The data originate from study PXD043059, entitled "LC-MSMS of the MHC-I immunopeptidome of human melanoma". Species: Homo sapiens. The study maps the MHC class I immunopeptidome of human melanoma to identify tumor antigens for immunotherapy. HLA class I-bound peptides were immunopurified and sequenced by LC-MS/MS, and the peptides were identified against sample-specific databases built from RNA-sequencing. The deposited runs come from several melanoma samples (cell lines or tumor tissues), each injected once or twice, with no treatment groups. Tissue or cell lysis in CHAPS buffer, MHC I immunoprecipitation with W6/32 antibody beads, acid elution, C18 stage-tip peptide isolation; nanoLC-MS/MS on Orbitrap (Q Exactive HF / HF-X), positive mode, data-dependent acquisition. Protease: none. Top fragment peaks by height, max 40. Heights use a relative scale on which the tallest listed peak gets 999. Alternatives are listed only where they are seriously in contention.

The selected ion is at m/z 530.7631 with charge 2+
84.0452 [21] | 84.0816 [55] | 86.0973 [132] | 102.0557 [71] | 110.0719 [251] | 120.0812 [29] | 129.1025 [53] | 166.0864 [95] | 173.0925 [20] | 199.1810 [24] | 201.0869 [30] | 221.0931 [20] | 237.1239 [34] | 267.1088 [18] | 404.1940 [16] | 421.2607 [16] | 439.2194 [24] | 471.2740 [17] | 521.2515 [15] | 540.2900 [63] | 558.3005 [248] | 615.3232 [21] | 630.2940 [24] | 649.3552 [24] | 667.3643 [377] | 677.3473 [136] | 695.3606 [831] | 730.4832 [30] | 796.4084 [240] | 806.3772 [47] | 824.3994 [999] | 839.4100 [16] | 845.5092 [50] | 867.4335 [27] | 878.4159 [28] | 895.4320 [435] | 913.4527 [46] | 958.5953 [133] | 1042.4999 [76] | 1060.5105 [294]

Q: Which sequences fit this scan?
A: RLNSSHEAF, probability 99%

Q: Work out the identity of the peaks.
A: 84.0452 -> immonium E-H2O | 86.0973 -> immonium L/I | 102.0557 -> immonium E | 110.0719 -> immonium H | 120.0812 -> immonium F | 166.0864 -> y1 | 173.0925 -> int(EA-CO) | 201.0869 -> int(EA) | 237.1239 -> y2 | 267.1088 -> int(HE) | 404.1940 -> b7-NH3(2+) | 439.2194 -> b8-H2O(2+) | 540.2900 -> b5-H2O | 558.3005 -> b5 | 667.3643 -> a6 | 677.3473 -> b6-H2O | 695.3606 -> b6 | 796.4084 -> a7 | 824.3994 -> b7 | 878.4159 -> b8-NH3 | 895.4320 -> b8

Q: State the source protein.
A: Dual serine/threonine and tyrosine protein kinase (DSTYK, Q6XUX3), residues 592 to 600.

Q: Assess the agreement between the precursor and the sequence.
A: By calculation the m/z is 530.7622, which means an error of +1.8 ppm.